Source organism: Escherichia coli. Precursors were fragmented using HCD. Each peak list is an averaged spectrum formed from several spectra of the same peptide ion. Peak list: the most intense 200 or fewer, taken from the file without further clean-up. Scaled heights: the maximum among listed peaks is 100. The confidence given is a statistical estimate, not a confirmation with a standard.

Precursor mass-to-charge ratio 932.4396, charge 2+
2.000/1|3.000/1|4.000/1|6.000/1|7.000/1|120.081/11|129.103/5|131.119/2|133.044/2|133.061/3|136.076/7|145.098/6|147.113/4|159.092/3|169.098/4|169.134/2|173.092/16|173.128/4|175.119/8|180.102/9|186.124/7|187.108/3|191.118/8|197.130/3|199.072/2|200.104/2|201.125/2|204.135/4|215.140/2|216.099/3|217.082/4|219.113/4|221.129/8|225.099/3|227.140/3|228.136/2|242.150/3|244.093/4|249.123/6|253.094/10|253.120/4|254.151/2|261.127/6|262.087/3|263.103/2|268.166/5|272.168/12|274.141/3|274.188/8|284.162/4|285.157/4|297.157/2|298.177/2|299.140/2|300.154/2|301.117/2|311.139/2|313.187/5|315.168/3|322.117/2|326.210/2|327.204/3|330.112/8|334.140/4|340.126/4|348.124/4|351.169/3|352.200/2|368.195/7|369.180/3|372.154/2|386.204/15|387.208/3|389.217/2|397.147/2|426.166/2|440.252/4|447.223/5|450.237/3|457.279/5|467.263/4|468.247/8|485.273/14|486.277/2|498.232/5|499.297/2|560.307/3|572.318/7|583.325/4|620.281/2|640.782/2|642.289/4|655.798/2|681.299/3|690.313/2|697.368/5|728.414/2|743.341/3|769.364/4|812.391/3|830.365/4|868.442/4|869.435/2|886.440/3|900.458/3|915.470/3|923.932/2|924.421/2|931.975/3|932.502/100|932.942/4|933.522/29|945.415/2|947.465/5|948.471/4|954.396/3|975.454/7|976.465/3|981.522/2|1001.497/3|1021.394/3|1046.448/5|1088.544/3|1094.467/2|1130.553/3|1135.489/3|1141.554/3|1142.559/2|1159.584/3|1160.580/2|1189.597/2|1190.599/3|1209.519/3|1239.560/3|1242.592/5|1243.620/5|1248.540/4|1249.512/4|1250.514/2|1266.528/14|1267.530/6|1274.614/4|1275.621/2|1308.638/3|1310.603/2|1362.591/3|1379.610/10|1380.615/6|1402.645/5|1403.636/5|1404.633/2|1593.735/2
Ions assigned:
- y1 +N, 133.061
- y4 +HDL, 498.232
- y6 +GS, 642.289
- y7 +T, 743.341
- y8 +S, 830.365
- y10 +TD, 1046.448
- y11 +Y, 1209.519
- y12 +G, 1266.528
- y13 +I, 1379.610
- y13^2+, 690.313
- b2 +TA, 173.092
- b4 +VN, 386.204
- b5 +V, 485.273
- y2-H2O, 228.136
- y12-NH3, 1249.512
- y13-NH3, 1362.591
- y13-H2O^2+, 681.299
- b3-H2O, 254.151
- b4-H2O, 368.195
- b4-NH3, 369.180
- b5-H2O, 467.263
- b5-NH3, 468.247
- a2, 145.098
- a5, 457.279
- precursor-NH3^2+, 923.932
- int(AVN), 285.157
- int(VNV), 313.187
- int(SHD-H2O), 322.117
- int(NVI), 327.204
- int(SHD), 340.126
- int(GSHD), 397.147
- imm(Y), 136.076
- b4 isotope, 387.208
- b5 isotope, 486.277
- precursor-NH3^2+ isotope, 924.421
- y12-NH3 isotope, 1250.514
- y12 isotope, 1267.530
- y13 isotope, 1380.615
Peptide: TAVNVIGYTDSTGSHDLN
Probability correct: 99%
Other possibilities: none in contention
Elemental formula: C78H122N22O31
Intensity explained: 27%
Bond coverage: 11 of 17
Order not shown by the fragments: T1-A2, V3-N4, T9-D10, G13-S14, H15-L17